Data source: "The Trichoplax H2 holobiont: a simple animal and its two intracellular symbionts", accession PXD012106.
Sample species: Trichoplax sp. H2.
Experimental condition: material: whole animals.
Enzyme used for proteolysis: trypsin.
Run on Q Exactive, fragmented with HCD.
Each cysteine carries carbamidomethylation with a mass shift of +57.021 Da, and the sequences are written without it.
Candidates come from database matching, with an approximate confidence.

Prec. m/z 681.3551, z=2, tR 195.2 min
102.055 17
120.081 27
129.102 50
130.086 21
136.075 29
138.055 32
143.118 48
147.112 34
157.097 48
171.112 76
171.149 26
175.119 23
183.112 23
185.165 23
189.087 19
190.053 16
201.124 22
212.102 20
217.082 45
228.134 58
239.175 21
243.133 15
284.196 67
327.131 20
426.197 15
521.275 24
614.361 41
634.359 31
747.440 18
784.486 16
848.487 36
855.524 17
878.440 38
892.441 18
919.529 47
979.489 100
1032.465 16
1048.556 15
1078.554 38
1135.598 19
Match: VAGLEYDPLTQR (prob. 0.90)
PTMs: none
Formula: C60H96N16O20
Calculated monoisotopic mass: 1360.6987 Da
Error: -2.2 ppm
From protein: Vacuolar protein sorting-associated protein 16 homolog (TRIADDRAFT_20725, B3RQE6)
Protein positions: 301-312
Residues the ladder does not order: V1-A2, L4-D7, P8-Q11
Explained peaks: 102.055 Imm-E, 136.075 Imm-Y, 143.118 a2, 171.112 b2, 175.119 y1, 228.134 b3, 614.361 y5
Probably mixed in: VGASEATLLNM[+15.9949]LK/2 at m/z 681.87, with 147.112 y1, 157.097 b2, 521.275 y4, 634.359 y5, 747.440 y6, 848.487 y7, 919.529 y8, 1135.598 y10